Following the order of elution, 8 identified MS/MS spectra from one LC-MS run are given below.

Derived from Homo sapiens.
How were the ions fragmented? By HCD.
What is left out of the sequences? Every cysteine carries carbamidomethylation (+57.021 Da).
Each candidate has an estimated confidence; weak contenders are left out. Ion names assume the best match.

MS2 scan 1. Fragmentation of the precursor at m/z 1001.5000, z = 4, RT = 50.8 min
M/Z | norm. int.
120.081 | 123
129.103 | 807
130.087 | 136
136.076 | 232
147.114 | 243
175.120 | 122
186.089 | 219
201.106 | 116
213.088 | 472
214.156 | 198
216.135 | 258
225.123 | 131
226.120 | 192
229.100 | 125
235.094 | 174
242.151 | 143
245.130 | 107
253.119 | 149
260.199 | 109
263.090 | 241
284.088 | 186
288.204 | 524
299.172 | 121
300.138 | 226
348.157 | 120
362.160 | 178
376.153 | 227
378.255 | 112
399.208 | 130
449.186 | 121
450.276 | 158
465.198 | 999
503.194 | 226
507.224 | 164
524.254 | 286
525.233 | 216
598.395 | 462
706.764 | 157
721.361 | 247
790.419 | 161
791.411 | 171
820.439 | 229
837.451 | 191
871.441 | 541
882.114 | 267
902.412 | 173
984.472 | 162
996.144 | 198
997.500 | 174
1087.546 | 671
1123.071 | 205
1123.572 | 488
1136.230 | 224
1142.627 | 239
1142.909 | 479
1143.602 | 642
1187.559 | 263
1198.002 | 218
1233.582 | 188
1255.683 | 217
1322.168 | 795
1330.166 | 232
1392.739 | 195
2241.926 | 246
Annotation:
120.081  imm(F)
129.103  y1-H2O
130.087  y1-NH3
136.076  imm(Y)
147.114  y1
226.120  int(PGA)
235.094  a2
242.151  int(AVA)
260.199  y2
263.090  b2
299.172  int(AVAG)
362.160  b3
449.186  b4
507.224  int(NQYT)
598.395  y6
721.361  b12 2+
871.441  b15-NH3 2+
997.500  b26 3+
1087.546  y20 2+
1123.071  y21 2+
1123.572  y21 2+ 13C
1142.627  y11
1142.909  y31 3+
1255.683  y12
1330.166  y25 2+
1392.739  y13
Plausible peptides:
1) MMVSKPEQWVKPM[Oxidation]AVAGANQYTFHLEATENPGALIK	high

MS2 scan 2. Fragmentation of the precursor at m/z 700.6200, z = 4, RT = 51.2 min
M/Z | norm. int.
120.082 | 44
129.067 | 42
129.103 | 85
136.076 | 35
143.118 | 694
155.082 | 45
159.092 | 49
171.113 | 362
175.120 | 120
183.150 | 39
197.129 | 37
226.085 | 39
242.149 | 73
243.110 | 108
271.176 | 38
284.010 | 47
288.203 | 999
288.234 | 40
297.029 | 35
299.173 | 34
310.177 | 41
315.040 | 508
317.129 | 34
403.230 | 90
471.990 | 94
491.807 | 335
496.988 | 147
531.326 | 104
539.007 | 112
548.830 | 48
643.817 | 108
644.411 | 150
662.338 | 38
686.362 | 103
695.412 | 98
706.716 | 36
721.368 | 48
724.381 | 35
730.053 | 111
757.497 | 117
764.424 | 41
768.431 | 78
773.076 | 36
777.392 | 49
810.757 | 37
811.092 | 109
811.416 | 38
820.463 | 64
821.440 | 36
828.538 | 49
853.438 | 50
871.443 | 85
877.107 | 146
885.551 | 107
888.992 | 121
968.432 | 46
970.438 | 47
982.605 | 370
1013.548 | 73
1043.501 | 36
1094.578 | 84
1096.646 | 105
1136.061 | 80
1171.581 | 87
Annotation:
120.082  imm(F)
129.067  int(AG)
136.076  imm(Y)
143.118  a2
155.082  int(PG)
171.113  b2
175.120  y1
242.149  b3
243.110  int(NQ)
271.176  y2-NH3
288.203  y2
299.173  b4
403.230  y3
491.807  y9 2+
531.326  y4
548.830  y10 2+
644.411  y5
730.053  y19 3+
757.497  y6
810.757  y21 3+
820.463  y15 2+
828.538  y7
853.438  y23 3+
877.107  y24 3+
885.551  y8
888.992  y16 2+
982.605  y9
1094.578  y19 2+
1096.646  y10
Plausible peptides:
1) AVAGANQYTFHLEATENPGALIKDIR	very high

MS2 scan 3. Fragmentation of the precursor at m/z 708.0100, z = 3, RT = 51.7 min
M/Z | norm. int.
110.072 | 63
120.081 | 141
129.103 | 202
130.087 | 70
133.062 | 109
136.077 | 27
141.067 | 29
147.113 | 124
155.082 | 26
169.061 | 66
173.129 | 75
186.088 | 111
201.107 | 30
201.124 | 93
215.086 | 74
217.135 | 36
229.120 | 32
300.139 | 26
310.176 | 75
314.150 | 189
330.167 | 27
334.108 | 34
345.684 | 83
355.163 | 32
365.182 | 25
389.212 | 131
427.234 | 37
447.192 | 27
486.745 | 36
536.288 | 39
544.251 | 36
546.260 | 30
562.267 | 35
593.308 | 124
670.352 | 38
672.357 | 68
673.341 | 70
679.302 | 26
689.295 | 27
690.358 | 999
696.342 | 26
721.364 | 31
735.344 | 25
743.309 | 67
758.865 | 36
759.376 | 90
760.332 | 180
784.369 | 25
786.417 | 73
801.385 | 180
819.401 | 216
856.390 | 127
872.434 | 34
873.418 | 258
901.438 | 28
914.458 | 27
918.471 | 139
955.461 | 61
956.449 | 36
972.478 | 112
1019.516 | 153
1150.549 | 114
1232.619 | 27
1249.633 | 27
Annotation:
120.081  imm(F)
129.103  y1-H2O
130.087  y1-NH3
147.113  y1
155.082  int(PG)
169.061  b2-NH3
173.129  int(TV-CO)
186.088  b2
201.124  int(TV)
229.120  int(ID)
314.150  b3
330.167  int(TVE)
334.108  int(DM[Oxidation]A)
345.684  y7 2+
389.212  y4
427.234  b4
447.192  int(IDM[Oxidation]A)
536.288  y5
544.251  int(PGFGGQ)
593.308  y6
673.341  y7-NH3
689.295  b6
690.358  y7
743.309  b7-NH3
760.332  b7
801.385  y8-H2O
819.401  y8
856.390  b8-NH3
873.418  b8
901.438  y9-NH3
918.471  y9
955.461  b9-NH3
972.478  b9
1019.516  y10
1150.549  y11
1232.619  y12-NH3
1249.633  y12
Plausible peptides:
1) ANQIDM[Oxidation]ALVMTVEPGFGGQK	high

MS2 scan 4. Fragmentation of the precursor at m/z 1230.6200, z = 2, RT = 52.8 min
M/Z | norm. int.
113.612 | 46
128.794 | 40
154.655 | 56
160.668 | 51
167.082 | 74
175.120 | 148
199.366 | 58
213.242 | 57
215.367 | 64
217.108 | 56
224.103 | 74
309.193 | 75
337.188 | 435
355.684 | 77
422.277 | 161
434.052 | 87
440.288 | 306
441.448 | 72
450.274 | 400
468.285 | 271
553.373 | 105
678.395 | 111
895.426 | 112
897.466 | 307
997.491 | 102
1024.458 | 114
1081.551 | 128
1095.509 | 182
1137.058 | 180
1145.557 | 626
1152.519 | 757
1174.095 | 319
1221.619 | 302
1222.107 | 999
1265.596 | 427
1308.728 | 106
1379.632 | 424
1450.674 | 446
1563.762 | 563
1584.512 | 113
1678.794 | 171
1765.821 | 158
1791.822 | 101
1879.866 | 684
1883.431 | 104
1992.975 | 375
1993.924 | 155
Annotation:
337.188  b4-H2O
440.288  a5
450.274  b5-H2O
468.285  b5
678.395  b7-NH3
897.466  b9
1137.058  y21-NH3 2+
1145.557  y21 2+
1221.619  precursor-H2O 2+
1222.107  precursor-NH3 2+
1379.632  y12
1450.674  y13
1563.762  y14
1678.794  y15
1765.821  y16
1879.866  y17
1992.975  y18
Plausible peptides:
1) IGPSILNSDLAN[Deamidated]LGAECLRMLDS	high

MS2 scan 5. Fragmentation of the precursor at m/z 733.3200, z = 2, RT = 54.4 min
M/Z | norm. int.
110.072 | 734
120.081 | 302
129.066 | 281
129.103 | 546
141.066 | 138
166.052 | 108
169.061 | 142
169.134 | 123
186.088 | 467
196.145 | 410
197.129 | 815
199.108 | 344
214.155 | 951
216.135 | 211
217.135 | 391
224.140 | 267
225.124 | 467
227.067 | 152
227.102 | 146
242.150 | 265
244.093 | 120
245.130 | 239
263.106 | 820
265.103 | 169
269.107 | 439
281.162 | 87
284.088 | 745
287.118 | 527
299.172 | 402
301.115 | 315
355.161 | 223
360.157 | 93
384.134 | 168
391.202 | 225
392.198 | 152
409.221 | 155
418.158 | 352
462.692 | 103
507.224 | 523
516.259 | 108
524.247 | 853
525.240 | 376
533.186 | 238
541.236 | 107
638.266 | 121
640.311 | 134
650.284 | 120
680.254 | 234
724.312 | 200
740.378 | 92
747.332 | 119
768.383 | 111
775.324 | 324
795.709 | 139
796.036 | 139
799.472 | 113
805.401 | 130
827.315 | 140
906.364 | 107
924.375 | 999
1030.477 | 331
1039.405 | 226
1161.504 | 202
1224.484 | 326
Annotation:
110.072  imm(H)
120.081  imm(F)
186.088  int(GQ)
214.155  a2
217.135  int(PF-CO)
224.140  b2-H2O
225.124  b2-NH3
242.150  b2
244.093  int(QD)
245.130  int(PF)
269.107  y2-H2O
281.162  b3-H2O
287.118  y2
299.172  b3
301.115  int(GQD)
360.157  int(DPF)
384.134  int(DMH)
392.198  int(PFF)
409.221  b4-H2O
418.158  y3
462.692  y7 2+
507.224  int(DPFF)
524.247  b5-H2O
533.186  y4
638.266  int(PFFDM)
650.284  b11-NH3 2+
680.254  y5
724.312  precursor-H2O 2+
775.324  int(PFFDMH)
827.315  y6
906.364  y7-H2O
924.375  y7
1039.405  y8
1161.504  b10-H2O
1224.484  y10
Plausible peptides:
1) QLGQDPFFDMHM	very high

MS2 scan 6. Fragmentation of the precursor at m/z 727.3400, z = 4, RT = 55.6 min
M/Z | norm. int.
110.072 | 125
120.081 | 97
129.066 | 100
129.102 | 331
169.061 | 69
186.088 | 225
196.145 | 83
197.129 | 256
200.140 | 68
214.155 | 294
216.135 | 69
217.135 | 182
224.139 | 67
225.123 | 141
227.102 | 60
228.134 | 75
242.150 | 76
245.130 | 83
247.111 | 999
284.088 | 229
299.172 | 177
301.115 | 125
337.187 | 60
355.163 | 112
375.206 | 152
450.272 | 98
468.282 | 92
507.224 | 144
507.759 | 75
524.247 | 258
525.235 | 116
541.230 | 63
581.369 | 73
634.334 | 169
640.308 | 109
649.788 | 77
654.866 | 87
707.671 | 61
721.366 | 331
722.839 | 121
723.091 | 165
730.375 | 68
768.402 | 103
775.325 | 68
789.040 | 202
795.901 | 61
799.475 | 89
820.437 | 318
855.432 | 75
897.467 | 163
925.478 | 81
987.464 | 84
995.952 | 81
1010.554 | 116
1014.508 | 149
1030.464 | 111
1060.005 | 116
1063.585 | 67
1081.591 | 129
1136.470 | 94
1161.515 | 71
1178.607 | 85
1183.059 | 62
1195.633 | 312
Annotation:
110.072  imm(H)
120.081  imm(F)
186.088  int(GQ)
214.155  a2
216.135  int(SK)
217.135  int(PF-CO)
224.139  b2-H2O
225.123  b2-NH3
227.102  int(PE)
242.150  b2
245.130  int(PF)
247.111  y2
299.172  b3
301.115  int(GQD)
355.163  int(PEQ)
375.206  y3
507.224  int(DPFF)
507.759  y8 2+
524.247  b5-H2O
525.235  b5-NH3
640.308  int(PEQWV)
649.788  b11-H2O 2+
707.671  y17 3+
721.366  y12-H2O 2+
722.839  precursor-H2O 4+
723.091  precursor-NH3 4+
730.375  y12 2+
768.402  int(PEQWVK)
775.325  int(PFFDMH)
789.040  y19 3+
795.901  y13 2+
855.432  y14-H2O 2+
987.464  y16 2+
1014.508  y8
1030.464  b9-H2O
1161.515  b10-H2O
1183.059  y19 2+
Plausible peptides:
1) QLGQDPFFDMHMMVSKPEQWVKPM	high

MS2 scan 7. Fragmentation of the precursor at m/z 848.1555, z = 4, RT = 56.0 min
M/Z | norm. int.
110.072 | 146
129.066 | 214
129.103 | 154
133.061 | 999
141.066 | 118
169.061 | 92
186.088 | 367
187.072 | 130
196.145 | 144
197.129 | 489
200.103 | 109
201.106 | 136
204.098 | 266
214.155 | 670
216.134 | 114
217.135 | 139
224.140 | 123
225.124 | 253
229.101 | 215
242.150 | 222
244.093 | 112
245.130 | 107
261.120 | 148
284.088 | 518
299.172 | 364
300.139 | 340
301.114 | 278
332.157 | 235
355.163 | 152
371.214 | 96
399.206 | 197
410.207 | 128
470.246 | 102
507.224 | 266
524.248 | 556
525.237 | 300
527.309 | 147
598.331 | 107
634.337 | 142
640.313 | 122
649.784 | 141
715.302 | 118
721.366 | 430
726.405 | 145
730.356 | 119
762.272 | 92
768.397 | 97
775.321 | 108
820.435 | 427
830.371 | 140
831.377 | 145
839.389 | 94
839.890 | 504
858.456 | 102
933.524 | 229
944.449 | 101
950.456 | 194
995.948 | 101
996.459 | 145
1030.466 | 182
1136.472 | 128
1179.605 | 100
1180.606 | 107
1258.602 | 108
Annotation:
110.072  imm(H)
129.066  int(AG)
133.061  y1
186.088  y2-H2O
187.072  y2-NH3
200.103  int(AGA)
201.106  int(PM-CO)
204.098  y2
214.155  a2
216.134  int(SK)
217.135  int(PF-CO)
224.140  b2-H2O
225.124  b2-NH3
229.101  int(PM)
242.150  b2
244.093  y3-NH3
245.130  int(PF)
261.120  y3
299.172  b3
300.139  int(PMA)
301.114  int(GQD)
332.157  y4
355.163  int(PEQ)
399.206  int(PMAV)
410.207  b4-NH3
470.246  int(PMAVA)
507.224  int(DPFF)
524.248  b5-H2O
525.237  b5-NH3
640.313  int(PEQWV)
649.784  b11-H2O 2+
715.302  b12-H2O 2+
730.356  y8
775.321  int(PFFDMH)
858.456  y9
1030.466  b9-H2O
Plausible peptides:
1) QLGQDPFFDMHMMVSKPEQWVKPMAVAGAN	high

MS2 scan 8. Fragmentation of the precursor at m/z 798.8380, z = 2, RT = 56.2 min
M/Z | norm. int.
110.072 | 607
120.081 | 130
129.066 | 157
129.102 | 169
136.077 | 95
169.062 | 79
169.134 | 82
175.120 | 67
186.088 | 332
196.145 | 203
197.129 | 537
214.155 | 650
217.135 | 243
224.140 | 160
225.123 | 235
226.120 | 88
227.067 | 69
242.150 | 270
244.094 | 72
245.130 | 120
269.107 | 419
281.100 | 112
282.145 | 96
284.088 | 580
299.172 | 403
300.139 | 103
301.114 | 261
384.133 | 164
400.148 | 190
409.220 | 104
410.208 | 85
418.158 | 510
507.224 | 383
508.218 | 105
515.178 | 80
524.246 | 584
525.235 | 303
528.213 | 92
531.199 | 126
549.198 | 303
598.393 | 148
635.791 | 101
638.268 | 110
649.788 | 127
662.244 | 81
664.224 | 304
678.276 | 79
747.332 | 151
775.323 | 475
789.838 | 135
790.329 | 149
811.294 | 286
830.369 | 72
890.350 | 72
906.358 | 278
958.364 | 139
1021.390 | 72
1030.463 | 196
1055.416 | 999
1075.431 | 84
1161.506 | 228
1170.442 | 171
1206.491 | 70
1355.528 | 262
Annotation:
110.072  imm(H)
120.081  imm(F)
186.088  int(GQ)
214.155  a2
217.135  int(PF-CO)
224.140  b2-H2O
225.123  b2-NH3
242.150  b2
244.094  int(QD)
245.130  int(PF)
269.107  int(MH)
281.100  y2
282.145  b3-NH3
299.172  b3
301.114  int(GQD)
384.133  int(DMH)
400.148  y3-H2O
409.220  b4-H2O
410.208  b4-NH3
418.158  y3
507.224  int(DPFF)
515.178  int(DMHM)
524.246  b5-H2O
525.235  b5-NH3
528.213  y8 2+
531.199  int(FDMH)
549.198  y4
638.268  int(PFFDM)
649.788  b11-H2O 2+
664.224  y5
775.323  int(PFFDMH)
789.838  precursor-H2O 2+
790.329  precursor-NH3 2+
811.294  y6
958.364  y7
1030.463  b9-H2O
1055.416  y8
1161.506  b10-H2O
1170.442  y9
1355.528  y11
Plausible peptides:
1) QLGQDPFFDMHMM	very high